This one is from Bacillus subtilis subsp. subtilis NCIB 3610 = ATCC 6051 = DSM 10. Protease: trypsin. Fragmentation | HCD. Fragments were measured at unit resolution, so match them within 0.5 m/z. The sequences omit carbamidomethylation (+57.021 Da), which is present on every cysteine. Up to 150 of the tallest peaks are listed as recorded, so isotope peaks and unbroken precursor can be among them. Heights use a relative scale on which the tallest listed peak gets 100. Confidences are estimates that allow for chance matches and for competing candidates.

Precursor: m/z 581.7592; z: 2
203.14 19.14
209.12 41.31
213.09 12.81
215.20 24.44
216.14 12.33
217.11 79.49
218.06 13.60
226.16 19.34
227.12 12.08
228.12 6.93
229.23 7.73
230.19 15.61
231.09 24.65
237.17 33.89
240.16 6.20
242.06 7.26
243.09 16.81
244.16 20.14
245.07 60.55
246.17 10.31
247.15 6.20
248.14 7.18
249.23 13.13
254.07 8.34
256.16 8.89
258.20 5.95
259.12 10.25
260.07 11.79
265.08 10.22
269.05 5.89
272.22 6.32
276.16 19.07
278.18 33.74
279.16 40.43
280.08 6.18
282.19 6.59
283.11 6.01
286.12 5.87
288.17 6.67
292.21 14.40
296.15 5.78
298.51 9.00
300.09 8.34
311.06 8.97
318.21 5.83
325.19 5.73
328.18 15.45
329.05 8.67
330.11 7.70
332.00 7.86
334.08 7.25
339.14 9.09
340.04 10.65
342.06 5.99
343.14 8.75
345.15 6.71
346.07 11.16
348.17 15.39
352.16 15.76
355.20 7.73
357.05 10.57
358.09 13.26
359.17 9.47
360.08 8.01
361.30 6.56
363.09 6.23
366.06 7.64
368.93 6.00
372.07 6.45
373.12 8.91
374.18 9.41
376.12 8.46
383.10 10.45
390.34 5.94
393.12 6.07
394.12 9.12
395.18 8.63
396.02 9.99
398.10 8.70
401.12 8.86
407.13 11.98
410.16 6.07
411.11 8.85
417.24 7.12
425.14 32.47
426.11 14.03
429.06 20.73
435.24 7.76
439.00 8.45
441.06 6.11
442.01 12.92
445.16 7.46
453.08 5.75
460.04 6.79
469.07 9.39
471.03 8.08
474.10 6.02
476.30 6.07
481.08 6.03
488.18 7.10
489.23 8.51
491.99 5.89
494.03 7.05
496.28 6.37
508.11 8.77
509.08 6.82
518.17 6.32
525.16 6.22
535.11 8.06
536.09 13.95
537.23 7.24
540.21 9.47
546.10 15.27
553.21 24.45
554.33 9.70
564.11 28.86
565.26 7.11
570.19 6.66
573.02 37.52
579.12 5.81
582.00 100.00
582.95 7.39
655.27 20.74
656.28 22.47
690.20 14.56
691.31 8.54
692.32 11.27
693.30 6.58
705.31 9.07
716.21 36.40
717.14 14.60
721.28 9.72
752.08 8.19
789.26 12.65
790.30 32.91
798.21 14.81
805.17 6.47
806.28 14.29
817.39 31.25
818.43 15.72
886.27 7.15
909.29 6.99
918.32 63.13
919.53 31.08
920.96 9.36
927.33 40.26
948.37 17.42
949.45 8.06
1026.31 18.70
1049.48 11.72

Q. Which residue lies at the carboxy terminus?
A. Lysine, written K.

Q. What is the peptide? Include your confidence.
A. DETTYQFMK, confident

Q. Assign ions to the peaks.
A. 278.18 (y2), 425.14 (y3), 553.21 (y4), 716.21 (y5), 817.39 (y6), 918.32 (y7), 245.07 (b2), 346.07 (b3), 429.06 (b4-H2O), 217.11 (a2), 318.21 (a3), 573.02 (p-H2O++), 554.33 (y4 iso1), 717.14 (y5 iso1), 818.43 (y6 iso1)

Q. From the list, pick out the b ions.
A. b2 and b3.

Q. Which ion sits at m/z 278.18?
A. Identity of m/z 278.18: y2 - the last 2 residues (MK), charge 1+.